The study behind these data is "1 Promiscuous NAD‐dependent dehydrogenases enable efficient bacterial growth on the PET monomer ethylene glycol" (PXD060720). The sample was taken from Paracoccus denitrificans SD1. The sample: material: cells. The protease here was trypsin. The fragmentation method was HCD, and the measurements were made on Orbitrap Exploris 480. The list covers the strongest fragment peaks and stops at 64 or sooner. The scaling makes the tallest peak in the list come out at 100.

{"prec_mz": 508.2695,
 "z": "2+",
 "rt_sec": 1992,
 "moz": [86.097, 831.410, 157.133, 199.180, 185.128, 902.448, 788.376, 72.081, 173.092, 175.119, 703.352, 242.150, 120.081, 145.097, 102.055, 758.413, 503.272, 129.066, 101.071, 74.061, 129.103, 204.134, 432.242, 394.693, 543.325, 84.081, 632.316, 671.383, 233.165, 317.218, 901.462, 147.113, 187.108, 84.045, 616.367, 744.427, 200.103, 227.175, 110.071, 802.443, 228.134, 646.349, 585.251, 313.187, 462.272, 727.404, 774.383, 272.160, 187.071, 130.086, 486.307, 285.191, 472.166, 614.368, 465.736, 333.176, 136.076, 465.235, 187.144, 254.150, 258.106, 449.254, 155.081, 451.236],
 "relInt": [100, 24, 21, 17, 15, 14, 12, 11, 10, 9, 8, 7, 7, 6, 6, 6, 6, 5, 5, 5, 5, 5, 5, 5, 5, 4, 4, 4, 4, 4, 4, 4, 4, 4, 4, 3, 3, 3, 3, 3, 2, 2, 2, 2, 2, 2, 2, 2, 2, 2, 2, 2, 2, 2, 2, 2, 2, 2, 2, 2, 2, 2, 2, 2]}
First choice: IAGAAEAWAR (99%)
Modifications: none | Elemental formula: C45H70N14O13 | Precursor error: -0.2 ppm | Intensity explained: 57% | Cleavages seen: 7 of 9 | Protein match: Fmu (Sun) domain protein (Pden_2720, A1B5L0) | Neutral mass: 1014.524 Da
Fragment matches: 86.097 is imm(L/I); 831.410 is y8; 157.133 is a2; 185.128 is b2; 902.448 is y9; 175.119 is y1; 703.352 is y6; 242.150 is b3; 102.055 is imm(E); 503.272 is y4; 129.066 is int(AG); 101.071 is int(AG-CO); 632.316 is y5; 84.045 is imm(E-H2O); 200.103 is int(AGA); 313.187 is b4; 774.383 is y7; 285.191 is a4
Probable co-eluting peptide: TAVQAIVEGK/2 at m/z 508.29, with 147.113 is y1; 173.092 is b2; 204.134 is y2; 272.160 is b3; 333.176 is y3; 432.242 is y4; 616.367 is y6; 744.427 is y7